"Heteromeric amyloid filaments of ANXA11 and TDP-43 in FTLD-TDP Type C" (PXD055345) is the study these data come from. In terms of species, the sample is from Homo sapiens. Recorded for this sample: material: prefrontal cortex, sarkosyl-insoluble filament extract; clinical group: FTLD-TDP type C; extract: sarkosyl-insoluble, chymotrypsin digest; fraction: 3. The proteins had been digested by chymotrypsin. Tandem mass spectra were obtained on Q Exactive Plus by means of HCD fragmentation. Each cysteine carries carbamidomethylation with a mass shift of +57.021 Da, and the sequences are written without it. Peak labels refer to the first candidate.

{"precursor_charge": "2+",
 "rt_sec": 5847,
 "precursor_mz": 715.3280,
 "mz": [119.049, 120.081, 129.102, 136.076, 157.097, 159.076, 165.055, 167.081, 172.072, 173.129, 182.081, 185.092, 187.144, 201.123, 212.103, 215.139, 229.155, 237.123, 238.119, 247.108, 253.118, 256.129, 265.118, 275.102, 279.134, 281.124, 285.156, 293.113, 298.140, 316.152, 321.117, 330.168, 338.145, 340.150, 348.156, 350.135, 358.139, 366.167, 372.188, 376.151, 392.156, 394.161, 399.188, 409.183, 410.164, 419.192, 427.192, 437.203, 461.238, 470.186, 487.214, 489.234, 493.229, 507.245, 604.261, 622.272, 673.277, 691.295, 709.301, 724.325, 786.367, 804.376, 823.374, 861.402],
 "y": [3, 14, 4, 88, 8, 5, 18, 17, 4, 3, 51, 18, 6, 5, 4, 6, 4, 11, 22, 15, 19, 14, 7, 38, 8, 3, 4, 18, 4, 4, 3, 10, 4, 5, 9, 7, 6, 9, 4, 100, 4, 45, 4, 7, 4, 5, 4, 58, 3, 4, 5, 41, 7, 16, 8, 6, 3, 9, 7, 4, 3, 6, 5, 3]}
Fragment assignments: 182.081 [y1 +Y] | 253.118 [y2 +A] | 340.150 [y3 +S] | 437.203 [y4 +P] | 293.113 [b2 +[Acetyl]-SY] | 394.161 [b3 +T] | 507.245 [b4 +L] | 622.272 [b5 +D] | 709.301 [b6 +S] | 419.192 [y4-H2O] | 275.102 [b2-H2O] | 376.151 [b3-H2O] | 489.234 [b4-H2O] | 604.261 [b5-H2O] | 691.295 [b6-H2O] | 804.376 [b7-H2O] | 861.402 [b8-H2O] | 265.118 [a2] | 366.167 [a3] | 157.097 [internal-PS-CO] | 159.076 [internal-SA] | 167.081 [internal-PS-H2O] | 172.072 [internal-GN] | 173.129 [internal-SL-CO] | 185.092 [internal-PS] | 187.144 [internal-TL-CO] | 201.123 [internal-SL] | 212.103 [internal-NP] | 215.139 [internal-TL] | 238.119 [internal-PSA-H2O] | 256.129 [internal-PSA] | 285.156 [internal-LGN] | 298.140 [internal-LDS-H2O] | 316.152 [internal-LDS] | 330.168 [internal-TLD] | 372.188 [internal-SLGN] | 493.229 [internal-YTLD] | 136.076 [imm(Y)]
Peptide: [Acetyl]-SYTLDSLGNPSAY - very high, 99%
Modified residues: acetylation on the N-terminus; Theoretical neutral mass: 1428.6409 Da; Precursor error: +0.4 ppm; Bonds covered: 9 of 12; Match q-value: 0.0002; From protein: Neurofilament medium polypeptide (NEFM, P07197); Residues: 2-14; Precursor neutral mass: 1428.641 Da